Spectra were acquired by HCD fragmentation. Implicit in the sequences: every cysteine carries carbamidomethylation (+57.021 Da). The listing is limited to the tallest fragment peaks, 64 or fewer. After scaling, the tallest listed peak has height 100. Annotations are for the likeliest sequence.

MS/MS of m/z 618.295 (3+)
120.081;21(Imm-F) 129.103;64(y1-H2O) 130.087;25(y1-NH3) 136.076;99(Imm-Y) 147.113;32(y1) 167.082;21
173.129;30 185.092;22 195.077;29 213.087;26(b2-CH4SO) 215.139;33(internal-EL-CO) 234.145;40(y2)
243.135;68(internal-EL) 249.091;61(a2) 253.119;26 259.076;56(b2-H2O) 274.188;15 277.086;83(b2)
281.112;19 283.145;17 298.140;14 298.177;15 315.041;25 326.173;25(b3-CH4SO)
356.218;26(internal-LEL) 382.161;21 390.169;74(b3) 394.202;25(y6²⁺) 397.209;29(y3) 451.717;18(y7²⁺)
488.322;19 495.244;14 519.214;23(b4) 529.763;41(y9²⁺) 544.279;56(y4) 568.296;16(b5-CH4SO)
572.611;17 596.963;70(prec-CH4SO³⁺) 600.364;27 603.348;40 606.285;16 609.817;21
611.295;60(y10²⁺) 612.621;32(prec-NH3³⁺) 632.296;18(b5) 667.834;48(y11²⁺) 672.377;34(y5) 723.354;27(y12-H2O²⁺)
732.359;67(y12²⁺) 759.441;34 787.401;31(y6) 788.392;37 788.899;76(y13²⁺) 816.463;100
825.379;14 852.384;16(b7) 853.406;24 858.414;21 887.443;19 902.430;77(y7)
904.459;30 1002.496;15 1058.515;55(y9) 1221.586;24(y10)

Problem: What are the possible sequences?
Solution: M(+15.99)ELELYGVDDKFYSK (0.99)

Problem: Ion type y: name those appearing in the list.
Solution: y1, y2, y3, y4, y5, y6, y7, y9, y10, y11, y12 and y13.

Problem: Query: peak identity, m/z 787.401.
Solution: You are looking at y6 at m/z 787.401, which corresponds to the last 6 residues (DKFYSK), charge 1+.

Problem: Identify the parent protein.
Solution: Tubulin-folding cofactor B (TBCB, Q99426), residues 52 to 66.